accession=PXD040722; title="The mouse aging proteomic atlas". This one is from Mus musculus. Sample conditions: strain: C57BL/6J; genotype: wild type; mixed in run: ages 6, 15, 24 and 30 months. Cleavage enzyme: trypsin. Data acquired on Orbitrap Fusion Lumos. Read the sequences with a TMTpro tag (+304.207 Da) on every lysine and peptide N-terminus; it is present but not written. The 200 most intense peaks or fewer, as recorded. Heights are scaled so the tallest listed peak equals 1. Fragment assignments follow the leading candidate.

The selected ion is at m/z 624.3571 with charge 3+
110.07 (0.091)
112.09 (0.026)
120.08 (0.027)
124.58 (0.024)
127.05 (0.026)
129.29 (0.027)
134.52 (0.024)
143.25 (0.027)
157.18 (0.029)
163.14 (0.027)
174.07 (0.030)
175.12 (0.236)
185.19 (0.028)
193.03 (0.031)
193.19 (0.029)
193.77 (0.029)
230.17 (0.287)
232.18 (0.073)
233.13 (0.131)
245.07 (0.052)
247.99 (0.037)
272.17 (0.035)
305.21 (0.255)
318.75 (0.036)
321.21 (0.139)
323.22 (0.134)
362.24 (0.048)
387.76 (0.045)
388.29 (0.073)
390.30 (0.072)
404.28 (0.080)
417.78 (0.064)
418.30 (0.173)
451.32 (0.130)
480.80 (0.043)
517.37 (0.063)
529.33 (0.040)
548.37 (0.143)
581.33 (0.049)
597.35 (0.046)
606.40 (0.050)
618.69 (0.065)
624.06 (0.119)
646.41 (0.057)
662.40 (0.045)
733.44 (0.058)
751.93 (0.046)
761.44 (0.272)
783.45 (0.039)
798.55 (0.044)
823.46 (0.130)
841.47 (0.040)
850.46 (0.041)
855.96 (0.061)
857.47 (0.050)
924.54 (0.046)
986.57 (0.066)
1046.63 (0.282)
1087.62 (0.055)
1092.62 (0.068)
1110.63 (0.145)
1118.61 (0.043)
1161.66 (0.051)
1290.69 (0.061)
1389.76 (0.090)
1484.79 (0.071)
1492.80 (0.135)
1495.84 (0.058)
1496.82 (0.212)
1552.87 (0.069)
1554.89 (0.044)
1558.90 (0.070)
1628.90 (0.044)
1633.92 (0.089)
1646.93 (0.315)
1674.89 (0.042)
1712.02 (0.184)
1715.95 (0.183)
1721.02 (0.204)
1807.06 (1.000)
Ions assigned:
ion	m/z
y1 +R	175.12
y4^2+ +NKI	417.78
y6 +M[Oxidation]E	1110.63
b1 +L	418.30
b2 +V	517.37
b3 +E	646.41
b4 +D	761.44
y6-CH4SO	1046.63
y6-H2O	1092.62
y7-CH4SO	1161.66
y8-CH4SO	1290.69
y9-CH4SO	1389.76
a1	390.30
a4	733.44
precursor-NH3^3+	618.69
imm R-NH3	112.09
cleaved tag	305.21
Peptide: LVEDM[Oxidation]ENKIR
Certainty: confident, 98%
Runners-up: nothing close
Mods: oxidation on M5
Monoisotopic mass: 1870.0479 Da
Mass error: +0.8 ppm
Cleavages seen: 6 of 9
Protein match: F-actin-capping protein subunit beta (Capzb, P47757)
Position in protein: 216-225
Organism: Mus musculus
Measured neutral mass: 1870.049 Da
Residues the ladder does not order: M5-E6, N7-I9